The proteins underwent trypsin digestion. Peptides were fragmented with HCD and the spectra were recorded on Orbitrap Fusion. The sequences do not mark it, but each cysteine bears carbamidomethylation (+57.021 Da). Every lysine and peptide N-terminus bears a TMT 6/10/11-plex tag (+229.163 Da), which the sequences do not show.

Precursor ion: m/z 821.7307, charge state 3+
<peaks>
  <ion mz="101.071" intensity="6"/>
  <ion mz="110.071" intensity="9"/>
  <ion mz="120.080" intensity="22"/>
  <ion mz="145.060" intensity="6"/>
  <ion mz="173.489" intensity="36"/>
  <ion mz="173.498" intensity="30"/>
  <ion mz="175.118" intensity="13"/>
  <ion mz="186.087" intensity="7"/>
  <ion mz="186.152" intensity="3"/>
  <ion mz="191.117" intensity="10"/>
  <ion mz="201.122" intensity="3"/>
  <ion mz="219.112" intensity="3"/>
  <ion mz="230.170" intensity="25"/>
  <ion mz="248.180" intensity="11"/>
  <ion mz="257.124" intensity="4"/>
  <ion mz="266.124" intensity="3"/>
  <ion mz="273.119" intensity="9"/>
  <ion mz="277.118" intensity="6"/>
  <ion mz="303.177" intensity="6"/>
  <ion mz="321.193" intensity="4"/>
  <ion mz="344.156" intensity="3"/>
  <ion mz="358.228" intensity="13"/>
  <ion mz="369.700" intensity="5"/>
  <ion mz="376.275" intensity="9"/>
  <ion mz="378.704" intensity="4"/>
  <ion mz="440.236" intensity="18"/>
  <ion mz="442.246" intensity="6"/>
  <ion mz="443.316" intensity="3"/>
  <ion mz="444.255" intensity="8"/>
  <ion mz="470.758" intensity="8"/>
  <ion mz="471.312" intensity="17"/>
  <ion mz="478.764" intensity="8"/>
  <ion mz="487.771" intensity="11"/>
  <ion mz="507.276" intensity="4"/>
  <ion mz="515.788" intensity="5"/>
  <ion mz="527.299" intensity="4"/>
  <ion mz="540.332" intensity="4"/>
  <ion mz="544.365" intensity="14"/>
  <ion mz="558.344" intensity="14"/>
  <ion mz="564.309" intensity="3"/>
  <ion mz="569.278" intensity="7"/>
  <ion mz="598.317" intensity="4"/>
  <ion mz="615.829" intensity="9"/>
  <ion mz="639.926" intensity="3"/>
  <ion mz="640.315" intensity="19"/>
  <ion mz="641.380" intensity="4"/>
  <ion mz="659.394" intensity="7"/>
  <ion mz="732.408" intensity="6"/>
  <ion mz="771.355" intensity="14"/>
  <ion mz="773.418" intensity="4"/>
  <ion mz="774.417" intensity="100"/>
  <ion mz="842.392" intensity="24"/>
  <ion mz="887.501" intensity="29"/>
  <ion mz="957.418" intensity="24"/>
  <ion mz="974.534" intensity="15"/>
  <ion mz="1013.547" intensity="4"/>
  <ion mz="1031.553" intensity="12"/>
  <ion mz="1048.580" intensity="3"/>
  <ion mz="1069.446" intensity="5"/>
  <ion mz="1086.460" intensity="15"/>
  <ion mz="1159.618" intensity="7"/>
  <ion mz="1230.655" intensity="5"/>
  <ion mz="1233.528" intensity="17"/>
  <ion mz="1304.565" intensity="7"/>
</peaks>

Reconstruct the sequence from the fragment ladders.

The neutral mass of the precursor (m/z 821.7307, 3+) is 2462.170 Da.

From the C-terminus, the y series, with water plus one proton (19.018) as its origin:
y1 175.118: +156.100 = R
y2 303.177: +128.059 = Q
y3 440.236: +137.059 = H
y4 569.278: +129.042 = E
y5 640.315: +71.037 = A
y6 771.355: +131.040 = M
y7 842.392: +71.037 = A
y8 957.418: +115.026 = D
y9 1086.460: +129.042 = E
y10 1233.528: +147.068 = F
y11 1304.565: +71.037 = A
The last y ion falls 1158.61 short of MH+, which corresponds to a gap (residues unknown)

Start at 1.007 (a proton) and follow the b series from the N-terminus:
b1 358.228: +357.221 = Q with the terminal +229.16
b2 471.312: +113.084 = L/I
b3 558.344: +87.032 = S
b4 659.394: +101.050 = T
b5 774.417: +115.023 = D
b6 887.501: +113.084 = L/I
b7 974.534: +87.033 = S
b8 1031.553: +57.019 = G
b9 1159.618: +128.065 = Q
b10 1230.655: +71.037 = A

Assigned peptide QLSTDLSGQAFEDAMAEHQR, theoretical mass 2462.170 Da. The steps do not tell L from I, so the letters chosen there are not shown by the ladders.

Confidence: 99%
Fragment assignments: 175.118 = y1 +R, 303.177 = y2 +Q, 440.236 = y3 +H, 569.278 = y4 +E, 640.315 = y5 +A, 771.355 = y6 +M, 842.392 = y7 +A, 957.418 = y8 +D, 1086.460 = y9 +E, 1233.528 = y10 +F, 1304.565 = y11 +A, 358.228 = b1 +Q, 471.312 = b2 +L, 558.344 = b3 +S, 659.394 = b4 +T, 774.417 = b5 +D, 887.501 = b6 +L, 974.534 = b7 +S, 1031.553 = b8 +G, 1159.618 = b9 +Q, 1230.655 = b10 +A, 540.332 = b3-H2O, 641.380 = b4-H2O, 1013.547 = b8-H2O, 443.316 = a2, 145.060 = internal-SG, 186.087 = internal-GQ, 191.117 = internal-AF-CO, 201.122 = internal-LS, 219.112 = internal-AF, 257.124 = internal-GQA, 266.124 = internal-HQ, 273.119 = internal-SGQ, 277.118 = internal-FE, 344.156 = internal-SGQA, 101.071 = Q immonium, 110.071 = H immonium, 120.080 = F immonium, 230.170 = whole tag